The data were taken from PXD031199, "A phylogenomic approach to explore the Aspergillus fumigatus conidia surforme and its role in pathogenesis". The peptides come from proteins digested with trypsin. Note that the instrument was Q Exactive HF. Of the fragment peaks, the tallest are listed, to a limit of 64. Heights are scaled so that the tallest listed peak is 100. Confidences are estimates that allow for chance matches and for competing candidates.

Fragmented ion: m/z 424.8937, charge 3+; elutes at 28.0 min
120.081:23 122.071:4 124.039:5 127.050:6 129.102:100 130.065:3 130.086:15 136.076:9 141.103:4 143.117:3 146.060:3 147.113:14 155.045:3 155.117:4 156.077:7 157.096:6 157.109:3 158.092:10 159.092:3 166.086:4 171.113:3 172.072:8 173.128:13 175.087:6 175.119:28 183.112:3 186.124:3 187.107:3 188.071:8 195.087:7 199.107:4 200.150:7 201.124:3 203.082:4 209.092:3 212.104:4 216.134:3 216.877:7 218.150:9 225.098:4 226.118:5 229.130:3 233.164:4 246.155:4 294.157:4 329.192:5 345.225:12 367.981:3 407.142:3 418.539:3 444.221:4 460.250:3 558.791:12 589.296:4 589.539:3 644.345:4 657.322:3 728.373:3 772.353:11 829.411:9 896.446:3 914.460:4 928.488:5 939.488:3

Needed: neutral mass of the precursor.
First m/z − 1.00728, then × 3: 1271.659 Da.

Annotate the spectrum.
175.119 y(1) +R | 246.155 y(2) +A | 345.225 y(3) +V | 460.250 y(4) +D | 589.296 y(5) +E | 558.791 y(10) 2+ | 157.096 b(2) +GV | 157.109 y(1)-H2O | 158.092 y(1)-NH3 | 229.130 y(2)-NH3 | 728.373 y(6)-NH3 | 829.411 y(7)-NH3 | 928.488 y(8)-NH3 | 129.102 a(2) | 186.124 a(3) | 143.117 internal-VA-CO | 171.113 internal-VA | 172.072 internal-GN | 173.128 internal-VT-CO | 183.112 internal-VT-H2O | 201.124 internal-VT

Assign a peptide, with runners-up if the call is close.
GVGNVTREDVAR (firm, 99%)

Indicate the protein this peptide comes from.
NAD(P)-binding domain-containing protein (CNMCM8927_003356, A0AAN6BUI2, Aspergillus lentulus), residues 205 to 216; number of other genes with the same peptide: 2.

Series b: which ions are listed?
b2.

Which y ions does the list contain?
y1, y2, y3, y4, y5 and y10.